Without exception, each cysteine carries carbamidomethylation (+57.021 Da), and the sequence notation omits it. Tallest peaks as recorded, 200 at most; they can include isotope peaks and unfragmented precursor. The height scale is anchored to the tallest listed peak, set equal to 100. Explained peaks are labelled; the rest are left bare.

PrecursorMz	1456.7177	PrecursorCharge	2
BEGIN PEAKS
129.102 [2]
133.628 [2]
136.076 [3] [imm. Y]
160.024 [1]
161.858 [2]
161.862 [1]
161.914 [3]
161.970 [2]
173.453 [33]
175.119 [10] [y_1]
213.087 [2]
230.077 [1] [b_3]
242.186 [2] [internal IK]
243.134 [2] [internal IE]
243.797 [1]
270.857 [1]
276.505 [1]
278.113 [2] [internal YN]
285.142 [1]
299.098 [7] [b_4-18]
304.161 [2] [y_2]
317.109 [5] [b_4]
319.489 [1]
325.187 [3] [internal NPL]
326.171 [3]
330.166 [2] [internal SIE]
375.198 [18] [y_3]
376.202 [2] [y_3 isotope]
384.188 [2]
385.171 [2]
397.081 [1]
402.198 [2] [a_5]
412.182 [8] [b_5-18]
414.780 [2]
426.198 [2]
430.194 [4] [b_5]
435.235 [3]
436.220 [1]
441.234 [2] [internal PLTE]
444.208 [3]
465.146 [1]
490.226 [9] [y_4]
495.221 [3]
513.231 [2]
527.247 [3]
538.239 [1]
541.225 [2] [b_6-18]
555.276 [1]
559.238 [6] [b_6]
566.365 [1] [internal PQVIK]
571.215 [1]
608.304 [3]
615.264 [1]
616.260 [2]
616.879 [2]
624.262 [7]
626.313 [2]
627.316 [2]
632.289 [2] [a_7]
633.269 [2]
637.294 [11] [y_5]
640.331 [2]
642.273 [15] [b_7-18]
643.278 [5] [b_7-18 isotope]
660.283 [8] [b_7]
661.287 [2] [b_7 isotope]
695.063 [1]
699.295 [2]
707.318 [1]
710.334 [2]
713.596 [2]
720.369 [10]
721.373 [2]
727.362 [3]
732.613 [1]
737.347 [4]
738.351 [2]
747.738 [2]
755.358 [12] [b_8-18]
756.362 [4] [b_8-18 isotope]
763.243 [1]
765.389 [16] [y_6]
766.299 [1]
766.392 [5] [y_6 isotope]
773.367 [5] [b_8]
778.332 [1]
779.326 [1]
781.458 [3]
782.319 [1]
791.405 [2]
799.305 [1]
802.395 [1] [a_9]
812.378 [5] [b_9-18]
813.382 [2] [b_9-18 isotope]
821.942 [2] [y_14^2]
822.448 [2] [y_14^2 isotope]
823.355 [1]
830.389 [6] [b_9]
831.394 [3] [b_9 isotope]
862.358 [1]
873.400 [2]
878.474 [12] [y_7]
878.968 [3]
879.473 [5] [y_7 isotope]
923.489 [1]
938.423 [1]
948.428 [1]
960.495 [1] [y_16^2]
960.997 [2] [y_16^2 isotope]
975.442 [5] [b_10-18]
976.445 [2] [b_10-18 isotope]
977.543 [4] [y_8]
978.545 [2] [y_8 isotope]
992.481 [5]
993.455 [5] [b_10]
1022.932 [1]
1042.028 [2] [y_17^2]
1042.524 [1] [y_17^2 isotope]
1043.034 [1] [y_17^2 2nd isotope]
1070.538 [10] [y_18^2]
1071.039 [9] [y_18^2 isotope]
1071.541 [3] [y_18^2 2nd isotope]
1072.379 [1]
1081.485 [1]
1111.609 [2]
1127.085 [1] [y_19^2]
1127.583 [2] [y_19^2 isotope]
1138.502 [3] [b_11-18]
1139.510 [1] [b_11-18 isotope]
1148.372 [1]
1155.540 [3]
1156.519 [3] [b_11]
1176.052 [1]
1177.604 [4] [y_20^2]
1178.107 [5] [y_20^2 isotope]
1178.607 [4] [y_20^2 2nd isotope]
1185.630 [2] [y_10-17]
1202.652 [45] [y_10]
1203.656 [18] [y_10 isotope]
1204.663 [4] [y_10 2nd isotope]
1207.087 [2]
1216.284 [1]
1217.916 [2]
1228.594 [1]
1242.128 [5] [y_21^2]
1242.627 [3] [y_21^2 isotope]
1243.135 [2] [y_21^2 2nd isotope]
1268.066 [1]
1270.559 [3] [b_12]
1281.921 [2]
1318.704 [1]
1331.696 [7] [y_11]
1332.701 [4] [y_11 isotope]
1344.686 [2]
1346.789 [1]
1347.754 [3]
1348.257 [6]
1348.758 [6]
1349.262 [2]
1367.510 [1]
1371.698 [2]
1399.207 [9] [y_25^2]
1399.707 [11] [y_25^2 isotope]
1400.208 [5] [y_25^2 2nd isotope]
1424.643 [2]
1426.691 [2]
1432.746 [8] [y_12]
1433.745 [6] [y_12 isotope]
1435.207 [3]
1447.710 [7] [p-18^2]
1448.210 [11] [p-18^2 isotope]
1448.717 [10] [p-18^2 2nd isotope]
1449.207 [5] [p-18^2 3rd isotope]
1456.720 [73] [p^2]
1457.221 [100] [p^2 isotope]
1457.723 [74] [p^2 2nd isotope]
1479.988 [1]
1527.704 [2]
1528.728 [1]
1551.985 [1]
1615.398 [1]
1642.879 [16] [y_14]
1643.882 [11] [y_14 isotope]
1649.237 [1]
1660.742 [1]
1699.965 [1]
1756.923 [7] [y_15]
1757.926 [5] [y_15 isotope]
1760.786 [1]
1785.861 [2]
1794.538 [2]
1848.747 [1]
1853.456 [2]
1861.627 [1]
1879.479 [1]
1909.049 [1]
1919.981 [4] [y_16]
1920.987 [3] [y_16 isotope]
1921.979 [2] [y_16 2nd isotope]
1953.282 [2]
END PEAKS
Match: DGGSIETIGYYNPLTEPQVIKFDAER
Match probability: 0.99
PTMs: none; Monoisotopic mass: 2911.4240 Da; Precursor error: -1.1 ppm; Explained intensity: 75%; Bond coverage: 22 of 25; Order not fixed by the main ion series: P13-L14, P17-Q18

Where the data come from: Organisms in this study: Sulfurospirillum multivorans and Sulfurospirillum cavolei NBRC 109482. Sample conditions: material: cells; extract: crude extract, short SDS gel cleanup. Digestion protease: trypsin. Acquired on Orbitrap Fusion with HCD.